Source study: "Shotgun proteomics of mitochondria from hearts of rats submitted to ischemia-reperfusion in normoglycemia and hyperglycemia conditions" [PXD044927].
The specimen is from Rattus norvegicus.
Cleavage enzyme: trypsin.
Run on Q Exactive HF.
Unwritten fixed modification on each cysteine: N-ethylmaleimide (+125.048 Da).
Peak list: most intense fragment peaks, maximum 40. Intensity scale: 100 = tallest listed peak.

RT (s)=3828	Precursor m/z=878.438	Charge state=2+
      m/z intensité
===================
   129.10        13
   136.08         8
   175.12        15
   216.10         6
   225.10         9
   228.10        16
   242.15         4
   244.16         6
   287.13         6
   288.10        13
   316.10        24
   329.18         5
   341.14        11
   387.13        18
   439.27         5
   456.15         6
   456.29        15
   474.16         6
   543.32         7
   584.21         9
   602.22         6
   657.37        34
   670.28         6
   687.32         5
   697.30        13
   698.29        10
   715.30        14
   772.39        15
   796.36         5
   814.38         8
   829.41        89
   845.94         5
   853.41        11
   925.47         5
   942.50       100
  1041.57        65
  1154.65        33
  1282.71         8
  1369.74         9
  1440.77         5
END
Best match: SCASQLVLGDNSPALR
Match confidence: near certain, 99%
Modifications: only the fixed ones; Elemental formula: C73H122N22O26S; Explained intensity: 85%; Backbone bonds with an ion: 12 of 15; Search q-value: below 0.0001; Protein match: Aspartate aminotransferase, cytoplasmic (Got1, P13221); Location: 82-97; Species: Rattus norvegicus; Measured neutral mass: 1754.861 Da; Residues the ladder does not order: S1-C2, P13-L15
Ion assignments: 175.12 -> y1, 456.29 -> y4, 543.32 -> y5, 657.37 -> y6, 772.39 -> y7, 829.41 -> y8, 942.50 -> y9, 1041.57 -> y10, 1154.65 -> y11, 1282.71 -> y12, 1369.74 -> y13, 1440.77 -> y14, 316.10 -> b2, 387.13 -> b3, 474.16 -> b4, 602.22 -> b5, 715.30 -> b6, 814.38 -> b7, 439.27 -> y4-NH3, 925.47 -> y9-NH3, 456.15 -> b4-H2O, 584.21 -> b5-H2O, 697.30 -> b6-H2O, 796.36 -> b7-H2O, 288.10 -> a2, 216.10 -> int(SQ), 242.15 -> int(QL), 287.13 -> int(ASQ), 329.18 -> int(SQL)